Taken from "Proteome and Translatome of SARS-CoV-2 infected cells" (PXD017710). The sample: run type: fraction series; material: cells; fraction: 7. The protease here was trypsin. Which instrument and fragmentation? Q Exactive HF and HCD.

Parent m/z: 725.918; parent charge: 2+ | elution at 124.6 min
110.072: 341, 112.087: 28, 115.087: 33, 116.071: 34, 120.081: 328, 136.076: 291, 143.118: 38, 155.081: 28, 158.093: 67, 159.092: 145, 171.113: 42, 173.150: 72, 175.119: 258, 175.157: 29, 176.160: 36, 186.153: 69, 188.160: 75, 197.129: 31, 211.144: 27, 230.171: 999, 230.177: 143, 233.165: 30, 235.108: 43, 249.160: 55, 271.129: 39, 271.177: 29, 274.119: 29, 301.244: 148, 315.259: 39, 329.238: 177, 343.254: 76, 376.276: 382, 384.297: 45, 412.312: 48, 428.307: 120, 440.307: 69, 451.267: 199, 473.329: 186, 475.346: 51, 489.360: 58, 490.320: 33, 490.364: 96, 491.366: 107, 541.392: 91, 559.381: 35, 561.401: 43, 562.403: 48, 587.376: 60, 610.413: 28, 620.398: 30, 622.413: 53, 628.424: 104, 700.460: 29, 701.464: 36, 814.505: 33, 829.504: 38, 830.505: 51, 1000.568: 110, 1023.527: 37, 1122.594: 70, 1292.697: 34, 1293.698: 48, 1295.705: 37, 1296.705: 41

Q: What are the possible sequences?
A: [+229.1629]-VVLSWADYLR
Probability: 0.99

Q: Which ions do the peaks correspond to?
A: 112.087 is imm R-17 | 136.076 is imm Y | 158.093 is y1-17 | 159.092 is imm W | 175.119 is y1 | 230.171 is whole tag | 271.177 is y2-17 | 301.244 is a1 | 329.238 is b1 | 428.307 is b2 | 451.267 is y3 | 541.392 is b3 | 610.413 is b4-18 | 628.424 is b4 | 814.505 is b5 | 1000.568 is b7 | 1023.527 is y8 | 1122.594 is y9

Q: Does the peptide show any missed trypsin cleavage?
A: It has none.

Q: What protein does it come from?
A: Solute carrier family 35 member C2 (SLC35C2, Q9NQQ7), residues 76 to 85.